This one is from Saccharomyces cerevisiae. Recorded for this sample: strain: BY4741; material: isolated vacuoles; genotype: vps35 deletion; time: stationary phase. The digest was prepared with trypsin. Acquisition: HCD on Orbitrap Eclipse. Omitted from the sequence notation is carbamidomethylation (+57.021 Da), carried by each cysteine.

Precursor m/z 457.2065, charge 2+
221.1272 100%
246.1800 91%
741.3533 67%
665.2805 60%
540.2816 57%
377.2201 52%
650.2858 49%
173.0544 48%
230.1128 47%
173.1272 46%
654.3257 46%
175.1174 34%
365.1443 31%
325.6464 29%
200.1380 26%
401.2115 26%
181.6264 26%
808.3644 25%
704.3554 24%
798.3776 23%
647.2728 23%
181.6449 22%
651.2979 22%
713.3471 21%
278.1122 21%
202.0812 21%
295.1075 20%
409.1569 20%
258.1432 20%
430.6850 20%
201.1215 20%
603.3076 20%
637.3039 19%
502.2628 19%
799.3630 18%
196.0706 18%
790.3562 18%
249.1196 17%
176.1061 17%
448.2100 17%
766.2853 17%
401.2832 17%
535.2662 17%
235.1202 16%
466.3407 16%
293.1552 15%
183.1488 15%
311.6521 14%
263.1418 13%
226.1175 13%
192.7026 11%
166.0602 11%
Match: DGSNYMVK
How sure: high, 99%
Modified residues: none; Elemental formula: C38H60N10O14S; Monoisotopic mass: 912.4011 Da; Intensity explained: 29%; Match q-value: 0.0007; From protein: Sporulation protein RMD1 (RMD1, Q03441); Position in protein: 269-276
Matched peaks:
b(2)	173.0544
y(2)	246.1800
internal SNY	365.1443
y(3)	377.2201
y(4)	540.2816
y(5)-NH3	637.3039
y(5)	654.3257
y(6)	741.3533
y(7)	798.3776